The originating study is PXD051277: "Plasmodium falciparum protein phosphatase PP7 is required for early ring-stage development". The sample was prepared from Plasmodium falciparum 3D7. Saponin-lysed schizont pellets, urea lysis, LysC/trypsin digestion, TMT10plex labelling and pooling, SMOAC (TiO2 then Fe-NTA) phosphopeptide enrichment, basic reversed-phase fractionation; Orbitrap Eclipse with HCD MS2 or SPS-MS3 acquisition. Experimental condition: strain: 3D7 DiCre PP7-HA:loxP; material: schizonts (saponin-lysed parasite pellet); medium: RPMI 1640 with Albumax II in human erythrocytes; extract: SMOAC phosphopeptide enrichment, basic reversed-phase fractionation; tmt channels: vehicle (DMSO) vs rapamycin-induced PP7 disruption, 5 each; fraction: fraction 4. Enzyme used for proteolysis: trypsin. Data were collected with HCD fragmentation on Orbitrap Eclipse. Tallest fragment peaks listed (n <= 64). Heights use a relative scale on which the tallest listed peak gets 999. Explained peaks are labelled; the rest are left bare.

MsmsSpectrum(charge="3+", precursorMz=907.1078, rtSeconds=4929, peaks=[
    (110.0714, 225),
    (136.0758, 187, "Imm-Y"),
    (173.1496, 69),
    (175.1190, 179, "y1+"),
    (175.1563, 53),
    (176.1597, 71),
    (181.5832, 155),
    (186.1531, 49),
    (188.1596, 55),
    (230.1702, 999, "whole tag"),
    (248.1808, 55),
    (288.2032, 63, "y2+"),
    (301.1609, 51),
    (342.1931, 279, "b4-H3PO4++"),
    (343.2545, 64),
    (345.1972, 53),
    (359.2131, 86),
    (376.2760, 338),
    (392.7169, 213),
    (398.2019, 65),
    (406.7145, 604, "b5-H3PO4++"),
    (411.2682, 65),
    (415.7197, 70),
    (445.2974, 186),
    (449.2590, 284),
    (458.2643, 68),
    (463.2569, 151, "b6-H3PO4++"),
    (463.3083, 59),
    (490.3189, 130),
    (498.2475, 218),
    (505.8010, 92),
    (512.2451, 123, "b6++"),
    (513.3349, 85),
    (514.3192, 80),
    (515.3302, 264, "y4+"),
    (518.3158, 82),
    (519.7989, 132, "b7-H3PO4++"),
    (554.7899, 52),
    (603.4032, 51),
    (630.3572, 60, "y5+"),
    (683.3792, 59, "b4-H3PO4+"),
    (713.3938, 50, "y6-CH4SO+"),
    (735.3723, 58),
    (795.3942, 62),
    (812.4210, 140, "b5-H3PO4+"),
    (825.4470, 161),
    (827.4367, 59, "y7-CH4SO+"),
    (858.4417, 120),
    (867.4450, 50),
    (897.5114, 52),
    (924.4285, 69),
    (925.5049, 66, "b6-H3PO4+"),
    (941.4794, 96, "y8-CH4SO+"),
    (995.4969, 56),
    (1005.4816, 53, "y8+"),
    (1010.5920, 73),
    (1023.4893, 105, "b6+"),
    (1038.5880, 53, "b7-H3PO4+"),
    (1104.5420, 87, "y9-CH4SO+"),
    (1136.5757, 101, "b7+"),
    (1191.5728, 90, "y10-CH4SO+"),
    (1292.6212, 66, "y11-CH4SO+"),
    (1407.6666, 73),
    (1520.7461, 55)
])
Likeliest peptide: [+229.1629]-RNNS[+79.9663]EIILNTSYNNM[+15.9949]DNIIR
ID confidence: 90%
Not ruled out: none close
Matched intensity: 51% | Order not fixed by the main ion series: R1-I6, L8-Y12, N13-M15, N17-I18